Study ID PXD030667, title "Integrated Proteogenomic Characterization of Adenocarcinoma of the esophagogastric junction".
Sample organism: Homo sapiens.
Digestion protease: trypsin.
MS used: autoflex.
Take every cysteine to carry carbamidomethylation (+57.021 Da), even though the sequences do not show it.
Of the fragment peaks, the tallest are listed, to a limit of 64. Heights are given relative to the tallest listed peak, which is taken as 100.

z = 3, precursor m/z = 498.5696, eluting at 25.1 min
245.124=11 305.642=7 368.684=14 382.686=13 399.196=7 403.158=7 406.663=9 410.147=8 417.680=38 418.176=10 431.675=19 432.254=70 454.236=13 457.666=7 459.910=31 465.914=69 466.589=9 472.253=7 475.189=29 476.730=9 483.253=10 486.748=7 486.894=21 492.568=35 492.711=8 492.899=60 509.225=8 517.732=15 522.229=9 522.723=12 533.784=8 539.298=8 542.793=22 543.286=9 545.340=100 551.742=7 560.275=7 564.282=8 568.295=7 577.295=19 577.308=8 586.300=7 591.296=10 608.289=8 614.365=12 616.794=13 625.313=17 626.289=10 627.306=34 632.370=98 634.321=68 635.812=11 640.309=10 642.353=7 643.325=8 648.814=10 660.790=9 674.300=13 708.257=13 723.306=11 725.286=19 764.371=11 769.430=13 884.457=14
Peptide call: KNS(ph)LSDHSLGISR
Estimated confidence: moderate, 80%
Runners-up: KNSLS(ph)DHSLGISR, very low, 20%
The peaks do not settle the modification site.
Taxon: Homo sapiens
Peaks accounted for, assuming the first: y4 = 432.254, y5 = 545.340, y6 = 632.370, y7 = 769.430, y8 = 884.457, y10²⁺ = 542.793, y11²⁺ = 626.289, b3 = 410.147, b6 = 725.286, b7²⁺ = 431.675, b8²⁺ = 475.189, b11²⁺ = 616.794, y2-NH3 = 245.124, y6-H2O = 614.365, y10-H2O²⁺ = 533.784, y11-H3PO4²⁺ = 577.308, y12-H3PO4²⁺ = 634.321, y12-H2O²⁺ = 674.300, b6-H3PO4 = 627.306, b6-NH3 = 708.257, b7-H3PO4 = 764.371, b7-H3PO4²⁺ = 382.686, b9-H2O²⁺ = 522.723, parent-H3PO4³⁺ = 465.914, parent-H2O³⁺ = 492.568, parent-NH3³⁺ = 492.899